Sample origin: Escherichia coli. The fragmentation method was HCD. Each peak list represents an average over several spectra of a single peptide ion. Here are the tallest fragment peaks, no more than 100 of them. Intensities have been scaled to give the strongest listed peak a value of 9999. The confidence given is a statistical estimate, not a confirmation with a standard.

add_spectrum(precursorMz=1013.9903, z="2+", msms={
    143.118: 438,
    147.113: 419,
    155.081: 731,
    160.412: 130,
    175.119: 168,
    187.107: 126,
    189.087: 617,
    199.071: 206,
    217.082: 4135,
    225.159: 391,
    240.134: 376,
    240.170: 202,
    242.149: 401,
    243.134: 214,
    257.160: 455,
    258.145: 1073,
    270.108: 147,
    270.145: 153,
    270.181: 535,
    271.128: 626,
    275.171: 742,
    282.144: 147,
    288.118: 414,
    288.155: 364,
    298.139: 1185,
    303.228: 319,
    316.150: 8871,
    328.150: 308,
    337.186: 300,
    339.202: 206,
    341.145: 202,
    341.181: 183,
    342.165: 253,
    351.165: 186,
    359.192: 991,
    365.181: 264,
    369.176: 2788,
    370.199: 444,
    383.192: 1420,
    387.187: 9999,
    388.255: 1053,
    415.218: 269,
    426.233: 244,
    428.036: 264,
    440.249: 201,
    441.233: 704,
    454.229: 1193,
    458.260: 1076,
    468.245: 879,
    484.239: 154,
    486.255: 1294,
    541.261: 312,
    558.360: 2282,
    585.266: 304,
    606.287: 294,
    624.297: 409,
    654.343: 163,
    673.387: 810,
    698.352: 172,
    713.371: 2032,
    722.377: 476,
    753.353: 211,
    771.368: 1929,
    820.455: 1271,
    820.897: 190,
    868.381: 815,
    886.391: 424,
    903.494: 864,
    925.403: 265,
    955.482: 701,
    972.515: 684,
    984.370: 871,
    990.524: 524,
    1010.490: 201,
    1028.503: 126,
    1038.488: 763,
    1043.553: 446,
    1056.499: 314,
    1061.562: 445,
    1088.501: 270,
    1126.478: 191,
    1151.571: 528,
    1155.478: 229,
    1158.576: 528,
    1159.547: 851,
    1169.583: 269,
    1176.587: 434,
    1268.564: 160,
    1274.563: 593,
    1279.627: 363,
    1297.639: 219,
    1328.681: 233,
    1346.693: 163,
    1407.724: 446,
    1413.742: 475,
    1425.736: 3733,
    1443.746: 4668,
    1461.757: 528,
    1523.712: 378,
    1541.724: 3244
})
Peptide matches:
1. SEVAVPGIDAST[+79.9663]FDGIIQK (0.75)
2. SEVAVPGIDAS[+79.9663]TFDGIIQK (0.25)
Species: Escherichia coli
Peak assignments for the first candidate: 147.113 (y1), 275.171 (y2), 388.255 (y3), 558.360 (y5), 673.387 (y6), 820.455 (y7), 1088.501 (y9), 1159.547 (y10), 1274.563 (y11), 1541.724 (y14), 771.368 (y14++), 820.897 (y15++), 217.082 (b2), 316.150 (b3), 387.187 (b4), 486.255 (b5), 257.160 (y2-H2O), 258.145 (y2-NH3), 903.494 (y8-H3PO4), 990.524 (y9-H3PO4), 1061.562 (y10-H3PO4), 1176.587 (y11-H3PO4), 1346.693 (y13-H3PO4), 1443.746 (y14-H3PO4), 1523.712 (y14-H2O), 722.377 (y14-H3PO4++), 199.071 (b2-H2O), 298.139 (b3-H2O), 369.176 (b4-H2O), 468.245 (b5-H2O), 189.087 (a2), 288.155 (a3), 359.192 (a4), 458.260 (a5), 155.081 (int(PG)), 242.149 (int(IQ)), 270.181 (int(VAV)), 383.192 (int(PGID)), 454.229 (int(PGIDA)), 541.261 (int(PGIDAS))